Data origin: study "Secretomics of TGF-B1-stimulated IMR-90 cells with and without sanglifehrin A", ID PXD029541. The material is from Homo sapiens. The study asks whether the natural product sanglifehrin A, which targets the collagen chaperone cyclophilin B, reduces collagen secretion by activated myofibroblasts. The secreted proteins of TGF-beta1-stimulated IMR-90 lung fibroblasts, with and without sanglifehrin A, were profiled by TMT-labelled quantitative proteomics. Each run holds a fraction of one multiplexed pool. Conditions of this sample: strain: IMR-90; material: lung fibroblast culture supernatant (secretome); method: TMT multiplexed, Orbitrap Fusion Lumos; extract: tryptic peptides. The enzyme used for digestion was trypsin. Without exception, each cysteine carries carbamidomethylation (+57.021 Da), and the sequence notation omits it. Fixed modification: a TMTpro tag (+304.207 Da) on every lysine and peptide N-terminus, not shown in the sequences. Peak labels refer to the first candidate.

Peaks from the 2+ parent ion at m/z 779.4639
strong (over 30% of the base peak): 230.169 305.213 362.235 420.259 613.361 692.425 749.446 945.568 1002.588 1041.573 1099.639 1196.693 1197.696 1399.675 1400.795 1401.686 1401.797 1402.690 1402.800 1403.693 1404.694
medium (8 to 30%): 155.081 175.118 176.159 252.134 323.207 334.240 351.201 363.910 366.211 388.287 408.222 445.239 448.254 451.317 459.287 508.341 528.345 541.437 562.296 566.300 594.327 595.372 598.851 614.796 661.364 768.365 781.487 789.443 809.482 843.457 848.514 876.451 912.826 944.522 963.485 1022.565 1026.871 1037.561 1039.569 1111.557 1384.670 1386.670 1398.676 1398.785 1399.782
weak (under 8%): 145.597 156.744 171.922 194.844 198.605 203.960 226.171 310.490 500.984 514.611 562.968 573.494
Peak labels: 451.317 is y(1)+; 508.341 is y(2)+; 595.372 is y(3)+; 692.425 is y(4)+; 749.446 is y(5)+; 848.514 is y(6)+; 945.568 is y(7)+; 1002.588 is y(8)+; 1099.639 is y(9)+; 1196.693 is y(10)+; 598.851 is y(10)++; 362.235 is b(1)+; 459.287 is b(2)+; 613.361 is b(4)+; 809.482 is b(6)+; 334.240 is a(1)+; 528.345 is a(3)+; 781.487 is a(6)+; 252.134 is PPG internal; 351.201 is PGPV internal; 408.222 is PGPVG internal; 448.254 is PPGPV internal; 305.213 is whole tag; 1197.696 is y(10)+ 13C
Hits: {"GPPGPVGPSGK": "99%"}
Modified residues: only the fixed ones | Calculated monoisotopic mass: 1556.9172 Da | Matched intensity: 43% | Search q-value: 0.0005